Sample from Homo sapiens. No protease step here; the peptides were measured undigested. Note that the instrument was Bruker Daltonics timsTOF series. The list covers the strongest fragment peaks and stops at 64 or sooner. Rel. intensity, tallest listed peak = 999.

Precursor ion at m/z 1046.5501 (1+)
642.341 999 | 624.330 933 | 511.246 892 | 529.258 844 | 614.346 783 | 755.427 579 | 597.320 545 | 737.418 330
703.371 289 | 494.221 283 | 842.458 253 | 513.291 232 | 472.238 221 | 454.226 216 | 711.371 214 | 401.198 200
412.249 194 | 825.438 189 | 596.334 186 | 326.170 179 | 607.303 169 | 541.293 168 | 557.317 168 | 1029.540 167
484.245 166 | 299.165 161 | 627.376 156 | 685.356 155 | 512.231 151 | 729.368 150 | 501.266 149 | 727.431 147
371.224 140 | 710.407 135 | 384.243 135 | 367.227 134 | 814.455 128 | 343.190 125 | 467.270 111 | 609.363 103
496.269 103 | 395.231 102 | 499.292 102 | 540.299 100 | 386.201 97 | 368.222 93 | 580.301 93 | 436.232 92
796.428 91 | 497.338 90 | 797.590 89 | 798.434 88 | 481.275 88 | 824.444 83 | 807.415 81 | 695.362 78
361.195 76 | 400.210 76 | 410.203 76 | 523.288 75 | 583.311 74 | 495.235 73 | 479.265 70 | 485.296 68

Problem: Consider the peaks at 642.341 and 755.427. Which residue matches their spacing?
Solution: A gap of 113.086 fits leucine or isoleucine (L/I), residue mass 113.084.

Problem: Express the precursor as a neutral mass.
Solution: Mass (neutral) 1045.543 Da, computed as (m/z − 1.00728) × 1.

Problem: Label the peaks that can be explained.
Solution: 703.371: y6 | 472.238: b4 | 529.258: b5 | 642.341: b6 | 755.427: b7 | 842.458: b8 | 685.356: y6-H2O | 454.226: b4-H2O | 511.246: b5-H2O | 512.231: b5-NH3 | 624.330: b6-H2O | 737.418: b7-H2O | 824.444: b8-H2O | 825.438: b8-NH3 | 501.266: a5 | 614.346: a6 | 727.431: a7 | 814.455: a8 | 299.165: LQG internal | 343.190: TLQ internal | 371.224: GILS internal | 400.210: TLQG internal | 412.249: LQGI internal

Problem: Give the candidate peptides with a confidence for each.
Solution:
1. ETLQGILSW, probability 99%

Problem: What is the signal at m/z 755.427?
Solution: Peak at m/z 755.427, assigned b7: the first 7 residues (ETLQGIL), charge 1+.

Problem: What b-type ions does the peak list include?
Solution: b4, b5, b6, b7 and b8.